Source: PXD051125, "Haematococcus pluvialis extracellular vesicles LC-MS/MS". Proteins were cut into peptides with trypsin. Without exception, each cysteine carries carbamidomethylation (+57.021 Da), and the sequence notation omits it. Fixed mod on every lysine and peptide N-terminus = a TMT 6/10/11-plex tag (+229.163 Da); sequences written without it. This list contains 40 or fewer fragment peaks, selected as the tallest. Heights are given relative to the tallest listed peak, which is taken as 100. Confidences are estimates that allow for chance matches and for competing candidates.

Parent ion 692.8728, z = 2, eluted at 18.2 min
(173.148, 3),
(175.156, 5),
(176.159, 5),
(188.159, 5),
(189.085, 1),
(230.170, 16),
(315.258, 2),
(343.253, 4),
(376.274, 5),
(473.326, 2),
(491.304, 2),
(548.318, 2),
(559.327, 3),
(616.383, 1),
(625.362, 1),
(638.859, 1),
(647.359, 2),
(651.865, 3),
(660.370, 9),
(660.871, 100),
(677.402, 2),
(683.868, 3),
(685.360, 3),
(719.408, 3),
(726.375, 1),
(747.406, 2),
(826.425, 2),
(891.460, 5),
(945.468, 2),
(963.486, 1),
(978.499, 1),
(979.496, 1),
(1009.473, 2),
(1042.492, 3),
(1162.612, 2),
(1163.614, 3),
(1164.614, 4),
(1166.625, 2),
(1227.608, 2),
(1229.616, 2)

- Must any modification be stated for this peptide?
  Yes, this peptide carries oxidation on M6.

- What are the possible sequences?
  LSETSM(+15.99)DK (confidence 0.99)

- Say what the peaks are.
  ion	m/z
y1	376.27
y2	491.30
y5	826.43
y7	1042.49
b1	343.25
b3	559.33
b4	660.37
b5	747.41
b7	1009.47
y6-CH4SO	891.46
b7-CH4SO	945.47
a1	315.26
a5	719.41
prec-CH4SO++	660.87
prec-H2O++	683.87
tag ion	230.17

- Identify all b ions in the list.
  b1, b3, b4, b5 and b7.